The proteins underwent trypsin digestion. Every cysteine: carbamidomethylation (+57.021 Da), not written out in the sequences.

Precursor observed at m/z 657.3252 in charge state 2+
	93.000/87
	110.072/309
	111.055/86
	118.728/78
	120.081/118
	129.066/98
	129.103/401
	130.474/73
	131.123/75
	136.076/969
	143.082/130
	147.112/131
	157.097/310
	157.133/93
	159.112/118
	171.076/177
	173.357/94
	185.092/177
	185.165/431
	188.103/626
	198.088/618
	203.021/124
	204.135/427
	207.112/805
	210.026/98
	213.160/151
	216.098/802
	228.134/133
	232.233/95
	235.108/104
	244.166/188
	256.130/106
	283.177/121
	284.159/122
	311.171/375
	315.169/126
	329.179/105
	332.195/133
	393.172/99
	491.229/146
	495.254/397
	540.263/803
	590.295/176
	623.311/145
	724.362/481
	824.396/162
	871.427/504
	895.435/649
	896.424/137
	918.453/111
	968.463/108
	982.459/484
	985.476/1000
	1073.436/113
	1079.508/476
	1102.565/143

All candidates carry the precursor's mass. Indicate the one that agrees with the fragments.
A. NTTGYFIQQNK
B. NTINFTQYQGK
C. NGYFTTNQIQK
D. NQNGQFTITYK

The answer is B.

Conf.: near certain
Fragment matches: F immonium = 120.081; y1-H2O = 129.103; Y immonium = 136.076; y1 = 147.112; a2 = 188.103; b2-H2O = 198.088; y2 = 204.135; b2 = 216.098; int IN = 228.134; b3-H2O = 311.171; y3-NH3 = 315.169; b3 = 329.179; y3 = 332.195; y4 = 495.254; b5 = 590.295; y5 = 623.311; y6 = 724.362; y7 = 871.427; b8 = 982.459; y8 = 985.476